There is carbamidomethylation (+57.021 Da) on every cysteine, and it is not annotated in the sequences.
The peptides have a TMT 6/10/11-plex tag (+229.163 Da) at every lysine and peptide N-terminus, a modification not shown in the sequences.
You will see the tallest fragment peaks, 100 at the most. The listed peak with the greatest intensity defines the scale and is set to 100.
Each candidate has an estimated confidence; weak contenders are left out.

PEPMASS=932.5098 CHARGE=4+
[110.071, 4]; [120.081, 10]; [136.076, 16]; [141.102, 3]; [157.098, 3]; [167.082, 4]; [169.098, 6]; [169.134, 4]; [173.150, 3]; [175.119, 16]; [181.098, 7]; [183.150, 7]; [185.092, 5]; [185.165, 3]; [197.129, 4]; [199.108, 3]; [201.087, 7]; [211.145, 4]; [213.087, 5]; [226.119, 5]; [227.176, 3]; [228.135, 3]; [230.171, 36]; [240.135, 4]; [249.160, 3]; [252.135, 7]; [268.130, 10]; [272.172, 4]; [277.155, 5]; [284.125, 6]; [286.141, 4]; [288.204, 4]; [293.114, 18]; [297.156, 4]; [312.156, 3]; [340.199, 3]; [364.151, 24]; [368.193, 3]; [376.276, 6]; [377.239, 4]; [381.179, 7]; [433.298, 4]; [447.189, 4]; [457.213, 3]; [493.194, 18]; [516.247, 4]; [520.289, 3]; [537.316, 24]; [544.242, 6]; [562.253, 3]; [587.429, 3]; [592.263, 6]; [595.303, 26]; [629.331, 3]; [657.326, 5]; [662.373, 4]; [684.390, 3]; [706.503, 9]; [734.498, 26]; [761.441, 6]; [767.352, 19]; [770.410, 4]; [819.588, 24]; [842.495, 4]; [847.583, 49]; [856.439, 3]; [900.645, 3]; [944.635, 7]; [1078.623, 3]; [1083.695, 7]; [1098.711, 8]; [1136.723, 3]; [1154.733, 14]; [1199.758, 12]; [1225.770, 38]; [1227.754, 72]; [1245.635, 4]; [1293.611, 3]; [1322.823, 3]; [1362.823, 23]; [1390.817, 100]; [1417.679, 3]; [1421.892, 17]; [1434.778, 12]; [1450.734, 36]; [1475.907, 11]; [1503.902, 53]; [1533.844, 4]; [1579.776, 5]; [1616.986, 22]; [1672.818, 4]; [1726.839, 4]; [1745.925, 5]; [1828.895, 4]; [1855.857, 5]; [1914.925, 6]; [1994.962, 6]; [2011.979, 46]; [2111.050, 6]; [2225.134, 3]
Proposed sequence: FKLPPGEYILVPSTFEPNKDGDFCIR
Probability: 0.99
Close rivals: none
Mods: only the fixed ones
Chemical formula: C165[13C]12H271N36[15N]3O46S
Error: +0.0 ppm
Share of listed intensity explained: 71%
Cleavages seen: 18 of 25
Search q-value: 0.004
Taxon: Homo sapiens
Measured neutral mass: 3726.010 Da
Fragment assignments: [(175.119, "y1 +R"), (288.204, "y2 +I"), (595.303, "y4 +FC"), (767.352, "y6 +GD"), (1450.734, "y10"), (1579.776, "y11 +E"), (1726.839, "y12 +F"), (1914.925, "y14 +ST"), (2011.979, "y15 +P"), (2111.050, "y16 +V"), (377.239, "b1 +F"), (734.498, "b2 +K"), (847.583, "b3 +L"), (944.635, "b4 +P"), (1098.711, "b6 +PG"), (1227.754, "b7 +E"), (1390.817, "b8 +Y"), (1503.902, "b9 +I"), (1616.986, "b10 +L"), (1994.962, "y15-NH3"), (706.503, "a2"), (819.588, "a3"), (1199.758, "a7"), (1362.823, "a8"), (1475.907, "a9"), (157.098, "int PS-CO"), (167.082, "int PS-H2O"), (169.134, "int VP-CO"), (183.150, "int LP-CO"), (185.092, "int PS"), (197.129, "int VP"), (211.145, "int LP"), (227.176, "int IL"), (249.160, "int YI-CO"), (252.135, "int PPG"), (268.130, "int PST-H2O"), (277.155, "int YI"), (284.125, "int PGE"), (286.141, "int PST"), (293.114, "int EY"), (381.179, "int PPGE"), (447.189, "int PGEY"), (544.242, "int PPGEY"), (562.253, "int PSTFE"), (657.326, "int PPGEYI"), (684.390, "int PNKD"), (856.439, "int PNKDGD"), (120.081, "Imm-F"), (136.076, "Imm-Y"), (230.171, "tag ion")]

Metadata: Sample origin: Homo sapiens. Digestion was done with trypsin. Acquisition was done on Q Exactive HF-X. Charge deconvolution was applied to those fragments whose charge was readable.